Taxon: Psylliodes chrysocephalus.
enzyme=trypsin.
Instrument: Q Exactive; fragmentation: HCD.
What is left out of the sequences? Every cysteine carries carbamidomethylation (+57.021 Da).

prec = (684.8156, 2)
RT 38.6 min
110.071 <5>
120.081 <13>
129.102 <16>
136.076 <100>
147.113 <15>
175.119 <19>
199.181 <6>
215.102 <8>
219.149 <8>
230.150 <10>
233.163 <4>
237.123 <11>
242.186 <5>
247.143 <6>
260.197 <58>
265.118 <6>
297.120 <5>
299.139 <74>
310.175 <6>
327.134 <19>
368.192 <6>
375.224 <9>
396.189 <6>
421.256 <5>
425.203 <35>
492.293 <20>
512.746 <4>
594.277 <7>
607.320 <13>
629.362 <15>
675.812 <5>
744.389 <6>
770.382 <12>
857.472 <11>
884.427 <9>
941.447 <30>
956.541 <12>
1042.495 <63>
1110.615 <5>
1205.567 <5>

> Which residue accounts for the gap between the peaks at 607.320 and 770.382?
That is a gap of 163.062, so it matches tyrosine (Y) (residue mass 163.063).

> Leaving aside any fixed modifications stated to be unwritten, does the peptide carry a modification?
No reportable modification.

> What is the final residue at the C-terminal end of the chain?
That is arginine (R).

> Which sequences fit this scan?
YYTGNYDAFVR, probability 99%

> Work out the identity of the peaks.
175.119 y1; 421.256 y3; 492.293 y4; 607.320 y5; 770.382 y6; 884.427 y7; 941.447 y8; 1042.495 y9; 1205.567 y10; 327.134 b2; 512.746 y9-H2O 2+; 594.277 y10-H2O 2+; 299.139 a2; 675.812 p-H2O 2+; 219.149 int(FV-CO); 237.123 int(YT-CO); 247.143 int(FV); 265.118 int(YT); 120.081 Imm-F; 136.076 Imm-Y

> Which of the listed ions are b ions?
b2.